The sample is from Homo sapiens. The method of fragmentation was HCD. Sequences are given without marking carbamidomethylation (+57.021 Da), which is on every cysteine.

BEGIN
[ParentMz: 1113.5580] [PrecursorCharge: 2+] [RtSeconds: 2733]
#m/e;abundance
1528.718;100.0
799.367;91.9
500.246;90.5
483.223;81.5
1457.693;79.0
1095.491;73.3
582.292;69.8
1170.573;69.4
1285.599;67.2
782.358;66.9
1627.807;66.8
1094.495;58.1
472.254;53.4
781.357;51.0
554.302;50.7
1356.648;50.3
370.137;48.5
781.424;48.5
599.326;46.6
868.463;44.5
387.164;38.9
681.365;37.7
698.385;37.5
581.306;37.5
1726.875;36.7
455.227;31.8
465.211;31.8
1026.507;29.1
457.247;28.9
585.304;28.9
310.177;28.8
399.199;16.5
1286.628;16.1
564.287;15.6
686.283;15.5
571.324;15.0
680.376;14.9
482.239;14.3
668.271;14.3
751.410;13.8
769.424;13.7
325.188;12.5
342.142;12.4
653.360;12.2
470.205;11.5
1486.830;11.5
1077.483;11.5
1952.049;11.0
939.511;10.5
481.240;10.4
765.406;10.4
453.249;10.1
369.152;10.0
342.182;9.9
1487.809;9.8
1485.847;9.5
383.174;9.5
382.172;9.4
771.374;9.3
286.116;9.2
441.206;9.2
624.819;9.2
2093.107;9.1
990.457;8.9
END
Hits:
1. TGGGNIVVATADGSSASPVQFYK (0.99)
Molecular formula: C97H152N26O34; Error: +2.3 ppm; Cleavages seen: 14 of 22; Protein match: Mediator of RNA polymerase II transcription subunit 16 (MED16, Q9Y2X0); Taxon: Homo sapiens; Precursor neutral mass: 2225.101 Da; Order not shown by the fragments: T1-N5, G13-S15, P18-V19, Y22-K23
Peak identities:
- 286.116: GGGN internal
- 310.177: y(2)+
- 325.188: PVQ internal
- 369.152: b(5)-H2O+
- 370.137: b(5)-NH3+
- 387.164: b(5)+
- 457.247: y(3)+
- 472.254: a(6)+
- 482.239: b(6)-H2O+
- 483.223: b(6)-NH3+
- 500.246: b(6)+
- 571.324: a(7)+
- 581.306: b(7)-H2O+
- 582.292: b(7)-NH3+
- 585.304: y(4)+
- 599.326: b(7)+
- 680.376: b(8)-H2O+
- 681.365: b(8)-NH3+
- 698.385: b(8)+
- 751.410: b(9)-H2O+
- 769.424: b(9)+
- 781.424: y(6)+
- 868.463: y(7)+
- 939.511: y(8)+
- 1170.573: y(11)+
- 1285.599: y(12)+
- 1356.648: y(13)+
- 1457.693: y(14)+
- 1528.718: y(15)+
- 1627.807: y(16)+
- 1726.875: y(17)+